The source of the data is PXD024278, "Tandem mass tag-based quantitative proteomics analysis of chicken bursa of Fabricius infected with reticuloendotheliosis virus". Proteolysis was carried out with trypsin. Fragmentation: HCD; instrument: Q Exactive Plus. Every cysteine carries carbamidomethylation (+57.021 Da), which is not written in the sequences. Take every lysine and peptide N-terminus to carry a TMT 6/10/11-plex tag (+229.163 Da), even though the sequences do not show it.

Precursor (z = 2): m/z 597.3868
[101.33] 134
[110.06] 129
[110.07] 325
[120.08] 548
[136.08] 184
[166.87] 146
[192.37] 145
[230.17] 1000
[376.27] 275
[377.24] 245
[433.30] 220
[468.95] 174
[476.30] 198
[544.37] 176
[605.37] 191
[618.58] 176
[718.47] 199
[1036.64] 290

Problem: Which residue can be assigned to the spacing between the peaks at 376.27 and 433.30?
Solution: For a gap of 57.03, the match is glycine (G), with residue mass 57.02.

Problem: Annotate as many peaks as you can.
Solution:
120.08	imm. F
230.17	intact tag
376.27	y1
377.24	b1
433.30	y2
476.30	b2
605.37	y4
718.47	y5

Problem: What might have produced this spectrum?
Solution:
- FVLTAGK, probability 98%

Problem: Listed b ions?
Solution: b1 and b2.

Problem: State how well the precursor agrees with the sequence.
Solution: The mass error is +0.4 ppm, as the calculated m/z is 597.3865.